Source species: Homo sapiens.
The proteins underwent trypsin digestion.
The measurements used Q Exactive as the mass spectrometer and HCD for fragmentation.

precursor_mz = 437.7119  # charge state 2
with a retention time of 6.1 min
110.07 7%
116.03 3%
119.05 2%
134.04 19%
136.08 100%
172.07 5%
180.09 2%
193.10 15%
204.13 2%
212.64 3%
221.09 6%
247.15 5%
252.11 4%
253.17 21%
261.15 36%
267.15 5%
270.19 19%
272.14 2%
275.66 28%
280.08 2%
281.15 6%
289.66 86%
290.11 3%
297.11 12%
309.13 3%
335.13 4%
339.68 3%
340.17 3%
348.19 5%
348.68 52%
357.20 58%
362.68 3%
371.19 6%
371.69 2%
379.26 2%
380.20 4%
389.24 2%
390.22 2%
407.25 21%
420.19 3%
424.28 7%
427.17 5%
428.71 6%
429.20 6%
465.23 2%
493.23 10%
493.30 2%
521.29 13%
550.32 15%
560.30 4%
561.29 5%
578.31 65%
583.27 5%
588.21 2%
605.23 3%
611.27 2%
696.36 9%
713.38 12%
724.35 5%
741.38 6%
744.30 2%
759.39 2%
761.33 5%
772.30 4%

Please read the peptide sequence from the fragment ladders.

Precursor record: m/z 437.7119 | charge 2+ | neutral mass 873.409 Da.

y ladder, starting at 19.018 for water plus a proton, read from the C-terminus:
y1 134.04: +115.02 = D
y2 297.11: +163.07 = Y
y? 605.23: +308.12 = a gap of unknown composition
y? 761.33: +156.10 = R
MH+ exceeds the last y ion by 113.09, corresponding to L/I

Reading from the N-terminal end, the b series starts at a proton (1.007):
b2 270.19: +269.18 = a gap that fits L/I + R (order open)
b3 407.25: +137.06 = H
b4 521.29: +114.04 = N
b5 578.31: +57.02 = G
b6 741.38: +163.07 = Y
Going from the last b ion to the whole peptide (MH+ minus water): 115.03 = D

LRHNGYD matches; calculated mass 873.409 Da. The ladders do not distinguish L from I.

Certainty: 99%
Fragment ions:
110.07 → H immonium
116.03 → y1-H2O
134.04 → y1
136.08 → Y immonium
172.07 → int(NG)
193.10 → int(GY-CO)
221.09 → int(GY)
252.11 → int(HN)
253.17 → b2-NH3
261.15 → b4(2+)
270.19 → b2
281.15 → b5-NH3(2+)
289.66 → b5(2+)
297.11 → y2
309.13 → int(HNG)
335.13 → int(NGY)
362.68 → b6-NH3(2+)
371.19 → b6(2+)
379.26 → a3
389.24 → b3-H2O
390.22 → b3-NH3
407.25 → b3
428.71 → p-H2O(2+)
429.20 → p-NH3(2+)
465.23 → int(RHNG)
493.30 → a4
521.29 → b4
550.32 → a5
560.30 → b5-H2O
561.29 → b5-NH3
578.31 → b5
588.21 → y5-NH3
605.23 → y5
713.38 → a6
724.35 → b6-NH3
741.38 → b6
744.30 → y6-NH3
761.33 → y6